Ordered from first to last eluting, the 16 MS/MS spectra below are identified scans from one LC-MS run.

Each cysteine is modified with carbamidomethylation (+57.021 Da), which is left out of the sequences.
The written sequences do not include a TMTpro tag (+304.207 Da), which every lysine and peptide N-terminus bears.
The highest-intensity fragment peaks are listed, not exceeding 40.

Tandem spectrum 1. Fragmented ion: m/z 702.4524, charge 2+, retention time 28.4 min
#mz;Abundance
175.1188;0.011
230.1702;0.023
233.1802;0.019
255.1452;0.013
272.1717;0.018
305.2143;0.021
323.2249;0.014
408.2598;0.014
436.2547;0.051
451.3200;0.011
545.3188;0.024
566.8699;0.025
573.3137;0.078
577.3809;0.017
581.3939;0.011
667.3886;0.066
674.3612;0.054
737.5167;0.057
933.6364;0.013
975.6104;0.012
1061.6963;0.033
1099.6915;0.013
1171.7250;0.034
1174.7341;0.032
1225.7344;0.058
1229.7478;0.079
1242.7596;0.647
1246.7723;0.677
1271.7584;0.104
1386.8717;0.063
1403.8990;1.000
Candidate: KPVQAPR
Conf.: strong
Calculated monoisotopic mass: 1402.8906 Da; Backbone bonds with an ion: 5 of 6; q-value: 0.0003
Fragment ions: [(175.1188, "y1"), (255.1452, "y2-17"), (272.1717, "y2"), (305.2143, "tag ion"), (566.8699, "b5^2+"), (667.3886, "y6"), (737.5167, "b1"), (933.6364, "b3"), (1061.6963, "b4"), (1403.8990, "parent")]

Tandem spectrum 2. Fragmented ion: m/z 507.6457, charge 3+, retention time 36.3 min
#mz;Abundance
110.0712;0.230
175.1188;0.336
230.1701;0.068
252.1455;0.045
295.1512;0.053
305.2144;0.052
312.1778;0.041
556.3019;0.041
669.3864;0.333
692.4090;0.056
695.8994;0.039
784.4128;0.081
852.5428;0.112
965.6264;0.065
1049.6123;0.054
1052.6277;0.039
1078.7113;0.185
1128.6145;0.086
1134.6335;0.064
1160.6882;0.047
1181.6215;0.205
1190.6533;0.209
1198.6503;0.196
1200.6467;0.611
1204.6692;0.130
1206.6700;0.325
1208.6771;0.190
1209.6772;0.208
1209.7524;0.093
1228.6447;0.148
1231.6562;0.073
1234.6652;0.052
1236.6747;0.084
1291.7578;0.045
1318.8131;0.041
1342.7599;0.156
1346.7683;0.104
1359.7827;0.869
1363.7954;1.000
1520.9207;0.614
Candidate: KDILMHR
Conf.: very strong
Calculated monoisotopic mass: 1519.9154 Da; Backbone bonds with an ion: 6 of 6; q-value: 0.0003
Fragment ions: [(110.0712, "Imm-H"), (175.1188, "y1"), (295.1512, "y2-17"), (305.2144, "tag ion"), (312.1778, "y2"), (556.3019, "y4"), (669.3864, "y5"), (784.4128, "y6"), (852.5428, "b2"), (965.6264, "b3"), (1078.7113, "b4"), (1209.7524, "b5"), (1520.9207, "parent")]

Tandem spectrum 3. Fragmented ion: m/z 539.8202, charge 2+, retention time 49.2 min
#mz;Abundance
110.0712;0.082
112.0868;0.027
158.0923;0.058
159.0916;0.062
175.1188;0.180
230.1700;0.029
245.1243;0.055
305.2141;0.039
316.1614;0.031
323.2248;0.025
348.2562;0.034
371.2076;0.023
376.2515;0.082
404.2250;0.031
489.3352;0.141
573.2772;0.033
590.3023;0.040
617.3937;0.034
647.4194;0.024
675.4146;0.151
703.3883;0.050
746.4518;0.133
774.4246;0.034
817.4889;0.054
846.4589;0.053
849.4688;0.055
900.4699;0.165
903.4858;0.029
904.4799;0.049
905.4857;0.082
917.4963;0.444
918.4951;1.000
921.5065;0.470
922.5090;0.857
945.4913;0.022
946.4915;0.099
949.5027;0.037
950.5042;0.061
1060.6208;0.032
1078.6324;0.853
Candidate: ALWAASR
Conf.: very strong
Calculated monoisotopic mass: 1077.6256 Da; Backbone bonds with an ion: 6 of 6; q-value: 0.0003
Fragment ions: [(112.0868, "Imm-R-17"), (158.0923, "y1-17"), (159.0916, "Imm-W"), (175.1188, "y1"), (245.1243, "y2-17"), (305.2141, "tag ion"), (316.1614, "y3-17"), (348.2562, "a1"), (371.2076, "int. LWA"), (376.2515, "b1"), (404.2250, "y4"), (489.3352, "b2"), (573.2772, "y5-17"), (590.3023, "y5"), (647.4194, "a3"), (675.4146, "b3"), (703.3883, "y6"), (746.4518, "b4"), (817.4889, "b5"), (1078.6324, "parent")]

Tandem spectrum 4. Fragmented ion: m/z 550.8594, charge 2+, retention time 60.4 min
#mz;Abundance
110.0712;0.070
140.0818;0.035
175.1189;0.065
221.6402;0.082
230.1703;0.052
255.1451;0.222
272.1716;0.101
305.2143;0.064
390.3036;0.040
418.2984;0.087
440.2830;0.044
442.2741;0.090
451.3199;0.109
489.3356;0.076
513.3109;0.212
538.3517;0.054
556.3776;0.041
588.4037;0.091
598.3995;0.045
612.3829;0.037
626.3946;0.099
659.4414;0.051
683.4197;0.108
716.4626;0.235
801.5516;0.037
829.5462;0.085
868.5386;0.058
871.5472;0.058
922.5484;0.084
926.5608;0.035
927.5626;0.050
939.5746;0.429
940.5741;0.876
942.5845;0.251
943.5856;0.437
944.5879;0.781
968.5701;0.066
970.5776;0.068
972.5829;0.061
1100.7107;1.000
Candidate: LAVAGLPR
Conf.: very strong
Calculated monoisotopic mass: 1099.7038 Da; Backbone bonds with an ion: 7 of 7; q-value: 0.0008
Fragment ions: [(175.1189, "y1"), (221.6402, "y4^2+"), (255.1451, "y2-17"), (272.1716, "y2"), (305.2143, "tag ion"), (390.3036, "a1"), (418.2984, "b1"), (442.2741, "y4"), (489.3356, "b2"), (513.3109, "y5"), (588.4037, "b3"), (612.3829, "y6"), (659.4414, "b4"), (683.4197, "y7"), (716.4626, "b5"), (801.5516, "a6"), (829.5462, "b6"), (1100.7107, "parent")]

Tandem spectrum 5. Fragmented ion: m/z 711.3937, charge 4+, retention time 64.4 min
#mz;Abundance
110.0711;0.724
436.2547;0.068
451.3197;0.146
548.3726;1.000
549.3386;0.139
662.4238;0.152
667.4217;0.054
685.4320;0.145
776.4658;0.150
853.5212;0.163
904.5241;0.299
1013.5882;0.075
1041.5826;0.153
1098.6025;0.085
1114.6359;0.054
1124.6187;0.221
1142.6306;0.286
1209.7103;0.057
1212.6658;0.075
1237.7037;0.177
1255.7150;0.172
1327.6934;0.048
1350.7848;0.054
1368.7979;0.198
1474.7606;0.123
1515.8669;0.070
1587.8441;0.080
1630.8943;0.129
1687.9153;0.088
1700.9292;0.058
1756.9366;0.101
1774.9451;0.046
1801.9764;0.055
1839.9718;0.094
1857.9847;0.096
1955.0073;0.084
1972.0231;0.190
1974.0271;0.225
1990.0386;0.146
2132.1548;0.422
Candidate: MLINQHTLIFDGSTNPAHPK
Conf.: very strong
Calculated monoisotopic mass: 2841.5457 Da; Backbone bonds with an ion: 17 of 19; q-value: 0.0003
Fragment ions: [(110.0711, "Imm-H"), (436.2547, "b1"), (451.3197, "y1"), (548.3726, "y2"), (549.3386, "b2"), (662.4238, "b3"), (667.4217, "y3-18"), (685.4320, "y3"), (776.4658, "b4"), (853.5212, "y5"), (904.5241, "b5"), (1013.5882, "a6"), (1041.5826, "b6"), (1114.6359, "a7"), (1124.6187, "b7-18"), (1142.6306, "b7"), (1212.6658, "y9"), (1237.7037, "b8-18"), (1255.7150, "b8"), (1327.6934, "y10"), (1350.7848, "b9-18"), (1368.7979, "b9"), (1474.7606, "y11"), (1515.8669, "b10"), (1587.8441, "y12"), (1630.8943, "b11"), (1687.9153, "b12"), (1700.9292, "y13"), (1756.9366, "b13-18"), (1774.9451, "b13"), (1801.9764, "y14"), (1857.9847, "b14-18"), (1972.0231, "b15-18"), (1990.0386, "b15")]

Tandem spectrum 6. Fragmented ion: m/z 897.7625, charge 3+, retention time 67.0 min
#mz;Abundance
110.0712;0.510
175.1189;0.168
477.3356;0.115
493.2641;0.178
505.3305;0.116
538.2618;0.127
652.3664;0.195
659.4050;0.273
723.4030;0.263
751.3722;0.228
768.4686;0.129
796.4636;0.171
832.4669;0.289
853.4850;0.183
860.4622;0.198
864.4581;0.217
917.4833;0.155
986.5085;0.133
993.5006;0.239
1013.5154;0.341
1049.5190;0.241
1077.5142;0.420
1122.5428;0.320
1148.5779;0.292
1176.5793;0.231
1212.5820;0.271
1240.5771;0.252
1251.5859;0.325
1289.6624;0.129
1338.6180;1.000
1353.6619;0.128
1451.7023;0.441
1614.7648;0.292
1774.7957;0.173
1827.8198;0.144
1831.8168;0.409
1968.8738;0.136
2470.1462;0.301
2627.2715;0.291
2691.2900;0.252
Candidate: TVM(+15.99)AHGCYLSEEELNVFSER
Conf.: very strong
Calculated monoisotopic mass: 2690.2641 Da; Backbone bonds with an ion: 15 of 19; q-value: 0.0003
Fragment ions: [(110.0712, "Imm-H"), (175.1189, "y1"), (477.3356, "a2"), (505.3305, "b2"), (538.2618, "y4"), (652.3664, "b3"), (659.4050, "b4-64"), (723.4030, "b4"), (751.3722, "y6"), (796.4636, "b5-64"), (832.4669, "a5"), (853.4850, "b6-64"), (860.4622, "b5"), (864.4581, "y7"), (917.4833, "b6"), (993.5006, "y8"), (1013.5154, "b7-64"), (1049.5190, "a7"), (1077.5142, "b7"), (1122.5428, "y9"), (1176.5793, "b8-64"), (1212.5820, "a8"), (1240.5771, "b8"), (1251.5859, "y10"), (1289.6624, "b9-64"), (1338.6180, "y11"), (1353.6619, "b9"), (1451.7023, "y12"), (1614.7648, "y13"), (1774.7957, "y14"), (1827.8198, "b13"), (1831.8168, "y15"), (1968.8738, "y16")]

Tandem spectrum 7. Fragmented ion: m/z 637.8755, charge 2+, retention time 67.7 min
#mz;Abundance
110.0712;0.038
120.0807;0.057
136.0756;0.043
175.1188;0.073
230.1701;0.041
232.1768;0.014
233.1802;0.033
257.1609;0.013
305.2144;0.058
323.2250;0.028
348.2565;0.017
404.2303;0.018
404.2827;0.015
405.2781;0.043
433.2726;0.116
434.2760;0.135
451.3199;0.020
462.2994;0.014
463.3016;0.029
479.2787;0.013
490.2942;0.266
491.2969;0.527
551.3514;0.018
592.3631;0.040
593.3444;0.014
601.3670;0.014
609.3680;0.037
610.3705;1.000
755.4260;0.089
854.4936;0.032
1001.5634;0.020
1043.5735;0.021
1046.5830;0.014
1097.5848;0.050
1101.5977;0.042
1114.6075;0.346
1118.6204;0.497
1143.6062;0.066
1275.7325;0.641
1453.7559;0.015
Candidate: SSIYVFVR
Conf.: strong
Calculated monoisotopic mass: 1273.7355 Da; Backbone bonds with an ion: 6 of 7; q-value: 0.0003
Fragment ions: [(120.0807, "Imm-F"), (136.0756, "Imm-Y"), (175.1188, "y1"), (257.1609, "y2-17"), (305.2144, "tag ion"), (404.2303, "y3-17"), (479.2787, "b2"), (592.3631, "b3"), (755.4260, "b4"), (854.4936, "b5"), (1001.5634, "b6")]

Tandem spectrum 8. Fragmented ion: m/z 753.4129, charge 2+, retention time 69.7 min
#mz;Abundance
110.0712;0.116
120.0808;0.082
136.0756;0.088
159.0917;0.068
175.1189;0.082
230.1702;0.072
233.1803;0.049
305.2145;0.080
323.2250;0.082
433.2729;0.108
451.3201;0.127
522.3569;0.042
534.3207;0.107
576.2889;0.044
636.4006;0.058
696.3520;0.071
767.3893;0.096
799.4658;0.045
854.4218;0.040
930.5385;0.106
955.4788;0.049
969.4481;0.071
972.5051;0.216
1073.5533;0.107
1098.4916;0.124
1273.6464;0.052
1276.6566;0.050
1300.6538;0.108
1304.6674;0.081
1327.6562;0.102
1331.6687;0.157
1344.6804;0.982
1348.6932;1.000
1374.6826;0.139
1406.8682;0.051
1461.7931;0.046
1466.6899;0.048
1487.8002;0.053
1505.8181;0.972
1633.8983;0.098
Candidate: QTPWLWNTR
Conf.: strong
Calculated monoisotopic mass: 1504.8111 Da; Backbone bonds with an ion: 4 of 8; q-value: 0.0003
Fragment ions: [(159.0917, "Imm-W"), (175.1189, "y1"), (305.2145, "tag ion"), (433.2729, "b1"), (534.3207, "b2"), (576.2889, "y4"), (930.5385, "b5"), (955.4788, "y7-17"), (972.5051, "y7"), (1073.5533, "y8"), (1505.8181, "parent")]

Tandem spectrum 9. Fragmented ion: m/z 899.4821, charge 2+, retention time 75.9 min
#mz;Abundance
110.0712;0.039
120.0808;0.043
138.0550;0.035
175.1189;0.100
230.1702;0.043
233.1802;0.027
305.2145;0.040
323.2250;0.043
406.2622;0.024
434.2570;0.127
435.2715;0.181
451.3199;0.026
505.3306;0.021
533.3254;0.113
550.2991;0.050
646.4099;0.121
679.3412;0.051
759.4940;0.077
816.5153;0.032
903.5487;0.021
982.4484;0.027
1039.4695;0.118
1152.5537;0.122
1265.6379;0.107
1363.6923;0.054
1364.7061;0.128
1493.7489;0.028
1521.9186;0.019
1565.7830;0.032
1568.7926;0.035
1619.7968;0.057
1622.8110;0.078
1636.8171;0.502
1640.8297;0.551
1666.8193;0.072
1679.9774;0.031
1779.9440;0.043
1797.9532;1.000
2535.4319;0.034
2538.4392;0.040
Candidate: EVILGSSEEDFIR
Conf.: very strong
Calculated monoisotopic mass: 1796.9481 Da; Backbone bonds with an ion: 10 of 12; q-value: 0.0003
Fragment ions: [(120.0808, "Imm-F"), (175.1189, "y1"), (305.2145, "tag ion"), (406.2622, "a1"), (434.2570, "b1"), (435.2715, "y3"), (505.3306, "a2"), (533.3254, "b2"), (550.2991, "y4"), (646.4099, "b3"), (679.3412, "y5"), (759.4940, "b4"), (816.5153, "b5"), (903.5487, "b6"), (982.4484, "y8"), (1039.4695, "y9"), (1152.5537, "y10"), (1265.6379, "y11"), (1363.6923, "b10"), (1364.7061, "y12"), (1797.9532, "parent")]

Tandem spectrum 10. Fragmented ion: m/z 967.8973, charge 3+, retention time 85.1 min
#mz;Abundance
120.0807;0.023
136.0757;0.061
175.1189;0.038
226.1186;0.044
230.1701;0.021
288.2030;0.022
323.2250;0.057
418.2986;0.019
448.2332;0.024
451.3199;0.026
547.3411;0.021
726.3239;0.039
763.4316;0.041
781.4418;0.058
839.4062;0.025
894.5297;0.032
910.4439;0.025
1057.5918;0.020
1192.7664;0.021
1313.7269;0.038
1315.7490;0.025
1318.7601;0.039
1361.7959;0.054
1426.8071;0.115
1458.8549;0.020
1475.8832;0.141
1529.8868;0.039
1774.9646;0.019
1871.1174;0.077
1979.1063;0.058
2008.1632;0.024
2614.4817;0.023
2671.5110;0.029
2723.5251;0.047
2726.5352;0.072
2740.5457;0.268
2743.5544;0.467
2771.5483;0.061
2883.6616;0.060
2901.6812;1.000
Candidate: KGELRPADLPAIISTWQELR
Conf.: strong
Calculated monoisotopic mass: 2900.6733 Da; Backbone bonds with an ion: 6 of 19; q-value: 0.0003
Fragment ions: [(175.1189, "y1"), (288.2030, "y2"), (1192.7664, "b5"), (1313.7269, "y11"), (1426.8071, "y12"), (1458.8549, "b8-17"), (1475.8832, "b8"), (1979.1063, "y17"), (2614.4817, "b18"), (2901.6812, "parent")]

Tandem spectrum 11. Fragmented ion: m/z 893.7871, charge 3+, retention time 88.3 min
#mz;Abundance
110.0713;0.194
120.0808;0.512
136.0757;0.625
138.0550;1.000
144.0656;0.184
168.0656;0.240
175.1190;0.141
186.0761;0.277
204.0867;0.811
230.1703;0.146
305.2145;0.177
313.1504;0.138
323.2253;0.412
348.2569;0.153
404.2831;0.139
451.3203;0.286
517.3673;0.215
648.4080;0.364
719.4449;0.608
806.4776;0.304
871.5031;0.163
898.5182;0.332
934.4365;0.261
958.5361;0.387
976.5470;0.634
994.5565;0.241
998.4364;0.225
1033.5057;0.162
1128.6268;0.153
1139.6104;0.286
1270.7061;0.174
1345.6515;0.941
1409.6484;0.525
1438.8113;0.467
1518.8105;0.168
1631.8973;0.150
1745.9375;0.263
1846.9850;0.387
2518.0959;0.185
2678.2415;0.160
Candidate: VLMASTSYLPSQVTEM(+15.99)FNQGR
Conf.: strong
Calculated monoisotopic mass: 2678.3369 Da; Backbone bonds with an ion: 9 of 20; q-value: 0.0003
Fragment ions: [(120.0808, "Imm-F"), (136.0757, "Imm-Y"), (175.1190, "y1"), (305.2145, "tag ion"), (313.1504, "int. PSQ"), (404.2831, "b1"), (517.3673, "b2"), (648.4080, "b3"), (719.4449, "b4"), (806.4776, "b5"), (934.4365, "y8-64"), (976.5470, "b7-18"), (994.5565, "b7"), (998.4364, "y8"), (1033.5057, "y9-64"), (1139.6104, "b8-18"), (1270.7061, "b9"), (1345.6515, "y12-64"), (1409.6484, "y12")]

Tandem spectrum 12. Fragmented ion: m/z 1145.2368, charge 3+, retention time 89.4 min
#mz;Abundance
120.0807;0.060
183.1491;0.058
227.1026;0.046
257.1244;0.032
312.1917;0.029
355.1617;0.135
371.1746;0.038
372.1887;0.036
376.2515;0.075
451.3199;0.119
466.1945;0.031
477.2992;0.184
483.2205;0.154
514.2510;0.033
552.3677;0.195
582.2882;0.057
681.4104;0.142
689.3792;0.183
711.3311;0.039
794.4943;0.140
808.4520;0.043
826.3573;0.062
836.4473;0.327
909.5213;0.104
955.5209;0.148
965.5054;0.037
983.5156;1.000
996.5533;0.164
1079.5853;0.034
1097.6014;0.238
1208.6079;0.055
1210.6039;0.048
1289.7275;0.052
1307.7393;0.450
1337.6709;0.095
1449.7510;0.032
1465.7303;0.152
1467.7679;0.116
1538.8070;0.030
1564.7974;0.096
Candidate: ATPDFFPEQQVEDSACPITSDLETK
Conf.: very strong
Calculated monoisotopic mass: 3432.6892 Da; Backbone bonds with an ion: 18 of 24; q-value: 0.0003
Fragment ions: [(120.0807, "Imm-F"), (227.1026, "int. PE"), (257.1244, "int. QQ"), (312.1917, "int. PIT"), (355.1617, "int. PEQ"), (371.1746, "int. CPI"), (376.2515, "b1"), (451.3199, "y1"), (477.2992, "b2"), (483.2205, "int. PEQQ"), (514.2510, "int. PITSD"), (552.3677, "y2"), (582.2882, "int. PEQQV"), (681.4104, "y3"), (689.3792, "b4"), (711.3311, "int. PEQQVE"), (794.4943, "y4"), (808.4520, "a5"), (836.4473, "b5"), (909.5213, "y5"), (955.5209, "a6"), (965.5054, "b6-18"), (983.5156, "b6"), (996.5533, "y6"), (1079.5853, "y7-18"), (1097.6014, "y7"), (1289.7275, "y9-18"), (1307.7393, "y9"), (1337.6709, "b9"), (1449.7510, "y10-18"), (1465.7303, "b10"), (1467.7679, "y10"), (1538.8070, "y11"), (1564.7974, "b11")]

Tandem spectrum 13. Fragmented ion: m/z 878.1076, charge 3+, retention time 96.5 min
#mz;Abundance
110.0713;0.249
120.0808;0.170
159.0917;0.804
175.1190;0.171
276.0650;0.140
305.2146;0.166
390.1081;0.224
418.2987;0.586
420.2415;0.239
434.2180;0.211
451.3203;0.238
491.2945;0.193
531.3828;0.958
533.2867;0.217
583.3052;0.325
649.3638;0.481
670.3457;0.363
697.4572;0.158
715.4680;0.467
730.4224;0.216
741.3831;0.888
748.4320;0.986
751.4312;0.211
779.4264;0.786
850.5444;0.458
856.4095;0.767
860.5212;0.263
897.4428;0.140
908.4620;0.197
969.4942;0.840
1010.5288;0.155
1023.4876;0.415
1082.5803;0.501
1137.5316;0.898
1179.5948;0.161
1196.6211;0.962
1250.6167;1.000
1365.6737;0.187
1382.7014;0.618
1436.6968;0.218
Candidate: WGTVCDNLWNLLDAHVVCR
Conf.: very strong
Calculated monoisotopic mass: 2631.3011 Da; Backbone bonds with an ion: 16 of 18; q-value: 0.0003
Fragment ions: [(110.0713, "Imm-H"), (159.0917, "Imm-W"), (175.1190, "y1"), (276.0650, "int. CD"), (305.2146, "tag ion"), (390.1081, "int. CDN"), (434.2180, "y3"), (491.2945, "b1"), (533.2867, "y4"), (649.3638, "b3"), (670.3457, "y5"), (730.4224, "b4-18"), (741.3831, "y6"), (748.4320, "b4"), (856.4095, "y7"), (908.4620, "b5"), (969.4942, "y8"), (1023.4876, "b6"), (1082.5803, "y9"), (1137.5316, "b7"), (1179.5948, "y10-17"), (1196.6211, "y10"), (1250.6167, "b8"), (1365.6737, "y11-17"), (1382.7014, "y11"), (1436.6968, "b9")]

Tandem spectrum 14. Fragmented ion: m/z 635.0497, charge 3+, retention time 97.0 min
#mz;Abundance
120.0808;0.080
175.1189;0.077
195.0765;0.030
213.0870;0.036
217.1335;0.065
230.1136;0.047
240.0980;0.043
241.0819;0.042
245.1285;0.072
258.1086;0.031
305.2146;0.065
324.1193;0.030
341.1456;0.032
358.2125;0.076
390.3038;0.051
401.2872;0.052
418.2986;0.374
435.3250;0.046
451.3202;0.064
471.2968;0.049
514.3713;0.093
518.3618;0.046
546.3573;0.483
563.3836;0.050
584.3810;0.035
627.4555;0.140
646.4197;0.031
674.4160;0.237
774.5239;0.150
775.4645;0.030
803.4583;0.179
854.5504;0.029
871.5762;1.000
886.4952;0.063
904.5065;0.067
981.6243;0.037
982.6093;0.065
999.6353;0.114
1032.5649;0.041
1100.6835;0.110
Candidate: LQQETQPFLLLLR
Conf.: very strong
Calculated monoisotopic mass: 1902.1263 Da; Backbone bonds with an ion: 11 of 12; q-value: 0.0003
Fragment ions: [(120.0808, "Imm-F"), (175.1189, "y1"), (217.1335, "int. PF-28"), (230.1136, "int. TQ"), (240.0980, "int. QE-18"), (245.1285, "int. PF"), (258.1086, "int. QE"), (305.2146, "tag ion"), (358.2125, "int. PFL"), (390.3038, "a1"), (401.2872, "y3"), (418.2986, "b1"), (471.2968, "int. PFLL"), (514.3713, "y4"), (518.3618, "a2"), (546.3573, "b2"), (584.3810, "int. PFLLL"), (627.4555, "y5"), (646.4197, "a3"), (674.4160, "b3"), (774.5239, "y6"), (775.4645, "a4"), (803.4583, "b4"), (854.5504, "y7-17"), (871.5762, "y7"), (886.4952, "b5-18"), (904.5065, "b5"), (982.6093, "y8-17"), (999.6353, "y8"), (1032.5649, "b6"), (1100.6835, "y9")]

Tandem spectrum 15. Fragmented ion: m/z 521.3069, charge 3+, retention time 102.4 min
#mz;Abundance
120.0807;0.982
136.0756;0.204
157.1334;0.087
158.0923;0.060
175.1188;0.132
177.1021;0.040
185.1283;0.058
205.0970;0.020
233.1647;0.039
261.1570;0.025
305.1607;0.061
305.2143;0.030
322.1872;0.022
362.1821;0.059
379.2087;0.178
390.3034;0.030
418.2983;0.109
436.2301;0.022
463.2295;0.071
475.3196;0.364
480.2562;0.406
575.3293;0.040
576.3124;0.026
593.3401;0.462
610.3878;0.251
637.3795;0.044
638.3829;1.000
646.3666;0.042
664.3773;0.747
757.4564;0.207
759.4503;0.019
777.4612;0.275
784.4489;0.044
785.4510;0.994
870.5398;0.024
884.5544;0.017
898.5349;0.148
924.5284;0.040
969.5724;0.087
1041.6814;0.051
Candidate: LGYFLALTGFR
Conf.: very strong
Calculated monoisotopic mass: 1560.8989 Da; Backbone bonds with an ion: 10 of 10; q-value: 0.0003
Fragment ions: [(120.0807, "Imm-F"), (136.0756, "Imm-Y"), (157.1334, "int. LA-28"), (158.0923, "y1-17"), (175.1188, "y1"), (177.1021, "int. GF-28"), (185.1283, "int. LA"), (205.0970, "int. GF"), (233.1647, "int. FL-28"), (261.1570, "int. FL"), (305.1607, "y2-17"), (305.2143, "tag ion"), (322.1872, "y2"), (362.1821, "y3-17"), (379.2087, "y3"), (390.3034, "a1"), (418.2983, "b1"), (463.2295, "y4-17"), (475.3196, "b2"), (480.2562, "y4"), (575.3293, "y5-18"), (576.3124, "y5-17"), (593.3401, "y5"), (610.3878, "a3"), (638.3829, "b3"), (646.3666, "y6-18"), (664.3773, "y6"), (757.4564, "a4"), (759.4503, "y7-18"), (777.4612, "y7"), (785.4510, "b4"), (870.5398, "a5"), (898.5349, "b5"), (924.5284, "y8"), (969.5724, "b6")]

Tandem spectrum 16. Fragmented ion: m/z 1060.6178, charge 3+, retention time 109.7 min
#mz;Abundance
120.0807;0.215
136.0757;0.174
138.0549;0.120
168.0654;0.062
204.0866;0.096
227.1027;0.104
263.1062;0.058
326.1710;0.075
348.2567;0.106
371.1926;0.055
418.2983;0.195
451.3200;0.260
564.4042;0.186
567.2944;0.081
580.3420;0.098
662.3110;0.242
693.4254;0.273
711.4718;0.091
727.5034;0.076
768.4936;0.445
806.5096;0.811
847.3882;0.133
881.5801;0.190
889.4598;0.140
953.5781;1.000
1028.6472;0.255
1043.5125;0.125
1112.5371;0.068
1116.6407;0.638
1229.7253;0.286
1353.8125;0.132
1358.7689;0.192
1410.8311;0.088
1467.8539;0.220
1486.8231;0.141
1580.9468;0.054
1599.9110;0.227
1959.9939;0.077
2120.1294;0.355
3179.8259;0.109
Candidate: GFALLFYLEQLLGGPEVFLGFLK
Conf.: very strong
Calculated monoisotopic mass: 3178.8332 Da; Backbone bonds with an ion: 18 of 22; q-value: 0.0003
Fragment ions: [(120.0807, "Imm-F"), (136.0757, "Imm-Y"), (227.1027, "int. PE"), (326.1710, "int. PEV"), (371.1926, "int. LEQ"), (451.3200, "y1"), (564.4042, "y2"), (580.3420, "b3"), (693.4254, "b4"), (711.4718, "y3"), (768.4936, "y4"), (806.5096, "b5"), (881.5801, "y5"), (953.5781, "b6"), (1028.6472, "y6"), (1116.6407, "b7"), (1229.7253, "b8"), (1353.8125, "y9"), (1358.7689, "b9"), (1410.8311, "y10"), (1467.8539, "y11"), (1486.8231, "b10"), (1580.9468, "y12"), (1599.9110, "b11"), (3179.8259, "parent")]

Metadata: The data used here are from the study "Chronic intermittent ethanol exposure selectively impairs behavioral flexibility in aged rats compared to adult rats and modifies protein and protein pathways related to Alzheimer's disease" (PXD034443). The sample under study is from Rattus norvegicus. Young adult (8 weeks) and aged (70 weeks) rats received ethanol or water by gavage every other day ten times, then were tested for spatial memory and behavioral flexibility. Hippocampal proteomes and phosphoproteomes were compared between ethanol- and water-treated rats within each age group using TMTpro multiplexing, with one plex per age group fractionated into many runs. Sample details: material: hippocampus; time: aged (70 weeks old at start); tmt mix: ethanol gavage and water gavage rats; fraction: 15. The peptides result from digestion with trypsin. The experiment used Q Exactive HF as its mass spectrometer.